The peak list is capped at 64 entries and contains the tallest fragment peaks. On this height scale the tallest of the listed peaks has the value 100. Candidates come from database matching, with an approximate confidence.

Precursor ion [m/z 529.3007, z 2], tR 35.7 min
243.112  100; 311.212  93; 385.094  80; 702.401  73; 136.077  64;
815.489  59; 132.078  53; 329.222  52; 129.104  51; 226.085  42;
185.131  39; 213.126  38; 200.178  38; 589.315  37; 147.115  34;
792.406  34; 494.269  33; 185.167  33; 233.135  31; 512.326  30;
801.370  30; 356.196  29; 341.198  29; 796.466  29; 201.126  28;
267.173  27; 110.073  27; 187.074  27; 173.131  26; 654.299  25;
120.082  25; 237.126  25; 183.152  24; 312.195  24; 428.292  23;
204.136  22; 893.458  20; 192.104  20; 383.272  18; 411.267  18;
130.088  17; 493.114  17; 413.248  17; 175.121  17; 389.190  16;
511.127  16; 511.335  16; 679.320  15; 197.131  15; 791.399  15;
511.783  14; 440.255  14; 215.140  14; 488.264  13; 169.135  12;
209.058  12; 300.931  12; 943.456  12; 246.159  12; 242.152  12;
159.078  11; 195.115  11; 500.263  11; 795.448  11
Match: NQILTFHGK - 0.99
Modified residues: none; Chemical formula: C48H76N14O13; Monoisotopic mass: 1056.5716 Da; Precursor mass error: +14.4 ppm; Intensity explained: 30%; Bond coverage: 7 of 8; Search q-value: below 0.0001; Precursor neutral mass: 1056.587 Da; Order not shown by the fragments: N1-Q2
Peak assignments: 110.073 = Imm-H, 120.082 = Imm-F, 129.104 = y1-H2O, 130.088 = y1-NH3, 147.115 = y1, 204.136 = y2, 226.085 = b2-NH3, 243.112 = b2, 341.198 = y3, 356.196 = b3, 488.264 = y4, 589.315 = y5, 702.401 = y6, 815.489 = y7

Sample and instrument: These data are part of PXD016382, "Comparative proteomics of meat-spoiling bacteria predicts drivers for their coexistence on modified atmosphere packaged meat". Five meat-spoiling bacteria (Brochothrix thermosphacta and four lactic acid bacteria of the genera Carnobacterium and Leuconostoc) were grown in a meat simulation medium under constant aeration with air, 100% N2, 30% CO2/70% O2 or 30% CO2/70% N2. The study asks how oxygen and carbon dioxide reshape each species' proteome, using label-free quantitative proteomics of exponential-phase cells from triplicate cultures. Sample details: material: bacterial cells; medium: meat simulation medium; time: exponential growth phase. The sample was digested using trypsin. Instrument: Q Exactive HF-X; fragmentation: HCD.